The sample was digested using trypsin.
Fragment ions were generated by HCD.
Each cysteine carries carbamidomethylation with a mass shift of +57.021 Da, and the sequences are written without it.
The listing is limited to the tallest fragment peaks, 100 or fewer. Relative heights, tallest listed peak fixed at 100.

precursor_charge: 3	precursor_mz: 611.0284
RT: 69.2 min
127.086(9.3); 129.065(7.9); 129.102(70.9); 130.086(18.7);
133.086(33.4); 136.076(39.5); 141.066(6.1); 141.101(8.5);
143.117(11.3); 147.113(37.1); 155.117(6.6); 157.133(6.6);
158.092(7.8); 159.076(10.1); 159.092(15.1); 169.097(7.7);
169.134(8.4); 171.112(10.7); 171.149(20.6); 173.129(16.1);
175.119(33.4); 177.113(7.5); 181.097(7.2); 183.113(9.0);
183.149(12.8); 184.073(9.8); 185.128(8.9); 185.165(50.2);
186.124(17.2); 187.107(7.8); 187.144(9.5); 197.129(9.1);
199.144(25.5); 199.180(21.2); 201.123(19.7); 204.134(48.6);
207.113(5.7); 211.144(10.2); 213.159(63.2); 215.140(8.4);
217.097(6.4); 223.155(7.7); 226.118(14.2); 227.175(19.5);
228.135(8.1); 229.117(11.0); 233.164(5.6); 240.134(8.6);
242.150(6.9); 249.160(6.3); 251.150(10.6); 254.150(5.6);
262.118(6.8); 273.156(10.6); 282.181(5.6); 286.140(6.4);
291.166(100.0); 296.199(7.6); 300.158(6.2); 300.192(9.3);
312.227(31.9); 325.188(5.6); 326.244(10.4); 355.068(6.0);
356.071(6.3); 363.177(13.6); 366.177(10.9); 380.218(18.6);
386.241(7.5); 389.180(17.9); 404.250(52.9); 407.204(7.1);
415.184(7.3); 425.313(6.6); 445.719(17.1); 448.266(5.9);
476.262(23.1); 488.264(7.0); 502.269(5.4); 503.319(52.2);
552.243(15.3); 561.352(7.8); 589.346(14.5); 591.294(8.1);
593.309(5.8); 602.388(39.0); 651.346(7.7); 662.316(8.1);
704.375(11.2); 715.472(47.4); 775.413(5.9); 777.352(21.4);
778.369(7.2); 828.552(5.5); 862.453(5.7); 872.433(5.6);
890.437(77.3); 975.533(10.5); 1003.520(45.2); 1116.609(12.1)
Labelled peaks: y1 (147.113), y2 (204.134), y3 (291.166), y4 (404.250), y5 (503.319), y6 (602.388), y7 (715.472), y8 (828.552), b2 (211.144), b4 (476.262), b5 (589.346), b6 (704.375), b7 (775.413), b8 (890.437), b8(2+) (445.719), b9 (1003.520), b9(2+) (502.269), b10 (1116.609), y1-H2O (129.102), y1-NH3 (130.086), y2-H2O (186.124), y2-NH3 (187.107), y3-H2O (273.156), y4-H2O (386.241), b8-H2O (872.433), a2 (183.149), a4 (448.266), a5 (561.352), a9 (975.533), internal VLS-H2O (282.181), internal VLS (300.192), internal LVV (312.227), internal ILV (326.244), internal PQH (363.177), internal HID (366.177), internal IDAD (415.184), internal ILVV (425.313)
Call: LPQHIDADLILVVLSGK (confidence 0.99)
Matched intensity: 52%; Termini: one end was not made by the enzyme